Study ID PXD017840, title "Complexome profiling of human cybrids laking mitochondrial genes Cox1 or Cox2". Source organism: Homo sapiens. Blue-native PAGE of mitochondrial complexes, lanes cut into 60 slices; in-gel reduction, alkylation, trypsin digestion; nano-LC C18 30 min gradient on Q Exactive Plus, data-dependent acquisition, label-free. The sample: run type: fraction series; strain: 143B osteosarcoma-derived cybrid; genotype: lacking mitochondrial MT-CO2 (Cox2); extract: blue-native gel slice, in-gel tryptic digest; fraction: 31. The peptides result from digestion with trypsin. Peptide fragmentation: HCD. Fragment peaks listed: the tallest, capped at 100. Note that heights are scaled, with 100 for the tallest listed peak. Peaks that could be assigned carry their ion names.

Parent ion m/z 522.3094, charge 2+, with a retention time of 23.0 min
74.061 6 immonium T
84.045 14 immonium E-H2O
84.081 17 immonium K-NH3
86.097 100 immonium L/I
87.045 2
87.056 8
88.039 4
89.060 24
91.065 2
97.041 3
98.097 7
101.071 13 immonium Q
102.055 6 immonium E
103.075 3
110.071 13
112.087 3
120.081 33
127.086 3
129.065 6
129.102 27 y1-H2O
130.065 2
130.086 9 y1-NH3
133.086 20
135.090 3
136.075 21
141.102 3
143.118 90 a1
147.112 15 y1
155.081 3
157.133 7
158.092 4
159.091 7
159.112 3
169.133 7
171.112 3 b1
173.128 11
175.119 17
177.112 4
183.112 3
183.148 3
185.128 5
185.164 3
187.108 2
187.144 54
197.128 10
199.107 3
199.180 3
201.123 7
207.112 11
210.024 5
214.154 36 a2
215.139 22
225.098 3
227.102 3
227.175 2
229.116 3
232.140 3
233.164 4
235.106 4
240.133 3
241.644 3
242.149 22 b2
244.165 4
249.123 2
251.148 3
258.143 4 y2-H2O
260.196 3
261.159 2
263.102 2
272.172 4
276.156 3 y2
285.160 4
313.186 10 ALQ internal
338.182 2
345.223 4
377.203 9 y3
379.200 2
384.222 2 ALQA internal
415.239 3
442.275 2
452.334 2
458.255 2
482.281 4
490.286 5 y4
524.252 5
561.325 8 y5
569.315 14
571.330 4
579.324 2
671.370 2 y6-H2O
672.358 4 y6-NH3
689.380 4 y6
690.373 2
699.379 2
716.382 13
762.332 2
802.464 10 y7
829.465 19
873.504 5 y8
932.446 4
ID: [Carbamidomethyl]-LALQALTEK (confidence 75%)